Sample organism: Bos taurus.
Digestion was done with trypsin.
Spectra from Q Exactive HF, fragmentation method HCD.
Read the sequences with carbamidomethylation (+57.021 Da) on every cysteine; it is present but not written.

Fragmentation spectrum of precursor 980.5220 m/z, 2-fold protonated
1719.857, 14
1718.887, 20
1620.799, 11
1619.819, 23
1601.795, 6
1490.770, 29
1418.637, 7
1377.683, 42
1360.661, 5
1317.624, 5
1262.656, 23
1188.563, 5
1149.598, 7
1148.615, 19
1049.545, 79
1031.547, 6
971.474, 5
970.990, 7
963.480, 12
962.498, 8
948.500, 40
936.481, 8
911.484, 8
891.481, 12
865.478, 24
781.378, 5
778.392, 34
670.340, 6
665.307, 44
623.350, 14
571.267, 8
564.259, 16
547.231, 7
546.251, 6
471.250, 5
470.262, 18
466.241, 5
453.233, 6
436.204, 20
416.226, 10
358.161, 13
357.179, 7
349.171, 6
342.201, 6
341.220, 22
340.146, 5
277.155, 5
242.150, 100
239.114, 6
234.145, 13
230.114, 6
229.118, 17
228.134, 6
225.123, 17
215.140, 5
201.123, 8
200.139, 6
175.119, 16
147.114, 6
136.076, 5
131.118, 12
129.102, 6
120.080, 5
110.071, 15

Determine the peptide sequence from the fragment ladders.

With m/z 980.5220 and charge 2+, the precursor has a neutral mass of 1959.029 Da.

y ions: C-terminus first, starting mass water plus a proton (19.018):
y1 147.114: +128.096 = K
y2 234.145: +87.031 = S
y3 349.171: +115.026 = D
y4 436.204: +87.033 = S
y5 564.259: +128.055 = Q
y6 665.307: +101.048 = T
y7 778.392: +113.085 = L/I
y8 891.481: +113.089 = L/I
y9 948.500: +57.019 = G
y10 1049.545: +101.045 = T
y11 1148.615: +99.070 = V
y12 1262.656: +114.041 = N
y13 1377.683: +115.027 = D
y14 1490.770: +113.087 = L/I
y15 1619.819: +129.049 = E
y16 1718.887: +99.068 = V
Whole peptide (MH+) minus the last y ion: 241.15 = maybe L/I + Q; order not shown

b ladder as read from the N-terminus, with a proton (1.007) as the base:
b2 242.150: +241.143 = maybe L/I + Q; order not shown
b3 341.220: +99.070 = V
b4 470.262: +129.042 = E
b 911.484: +441.222 = residues left unassigned

Putting the steps together: <gap 241.143>VELDNVTGLLTQSDSK. This is not a full sequence. L is written for L/I.

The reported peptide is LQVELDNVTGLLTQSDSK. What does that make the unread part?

241.143: LQ, 241.143 by calculation
Calculated mass 1959.016 Da; observed 1959.029 Da.

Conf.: 99%
Assigned peaks: b2 (242.150), y10 (1049.545), y6 (665.307), y13 (1377.683), y9 (948.500), y7 (778.392), y14 (1490.770), y12 (1262.656), y15 (1619.819), b3 (341.220), y16 (1718.887), y4 (436.204), y11 (1148.615), b4 (470.262), int VE (229.118), b2-NH3 (225.123), y5 (564.259), y2 (234.145), int ELD (358.161), y8 (891.481), int VT (201.123), b8 (911.484), int QVE (357.179), y5-NH3 (547.231), y3 (349.171), y15-H2O (1601.795), y10-H2O (1031.547), y5-H2O (546.251), int QV-CO (200.139), b4-NH3 (453.233), y1 (147.114), int TQ (230.114), int VEL (342.201), int QV (228.134), y1-H2O (129.102), y9-NH3++ (466.241), y13-NH3 (1360.661), int LT (215.140)